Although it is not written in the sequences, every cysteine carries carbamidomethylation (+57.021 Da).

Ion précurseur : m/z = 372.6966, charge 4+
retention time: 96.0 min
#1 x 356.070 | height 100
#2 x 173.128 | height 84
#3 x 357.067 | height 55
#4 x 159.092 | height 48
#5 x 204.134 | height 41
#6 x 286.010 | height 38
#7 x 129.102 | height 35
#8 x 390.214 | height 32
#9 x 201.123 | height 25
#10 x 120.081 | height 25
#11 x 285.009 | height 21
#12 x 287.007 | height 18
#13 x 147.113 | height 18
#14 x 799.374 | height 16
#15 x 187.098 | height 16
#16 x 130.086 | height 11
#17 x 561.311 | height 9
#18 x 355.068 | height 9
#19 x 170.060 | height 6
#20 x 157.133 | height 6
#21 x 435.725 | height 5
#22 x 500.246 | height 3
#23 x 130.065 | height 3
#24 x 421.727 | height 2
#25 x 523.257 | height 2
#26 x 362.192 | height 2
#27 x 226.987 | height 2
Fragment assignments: 120.081 -> imm F, 129.102 -> y1-H2O, 130.086 -> y1-NH3, 147.113 -> y1, 159.092 -> imm W, 173.128 -> a2, 187.098 -> y3-NH3++, 201.123 -> b2, 204.134 -> y2, 362.192 -> b7++, 390.214 -> y3, 435.725 -> b8++, 500.246 -> b9++
Matches:
* TVAKDHAFEVWGK | 99%
Chemical formula: C69H102N18O19
Theoretical neutral mass: 1486.7569 Da
Precursor mass error: +0.3 ppm
Explained intensity: 54%
Bond coverage: 7 of 12
Organism: Pseudomonas putida
Residues whose order the peaks leave open: T1-V2, A3-A7

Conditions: This one is from Pseudomonas putida KT2440. Recorded for this sample: strain: PaW85 (KT2440 isogenic); material: whole cells; genotype: truA deletion; medium: M9 glucose + casamino acids; time: mid-log phase. The digesting enzyme was trypsin. The instrument used was LTQ Orbitrap XL.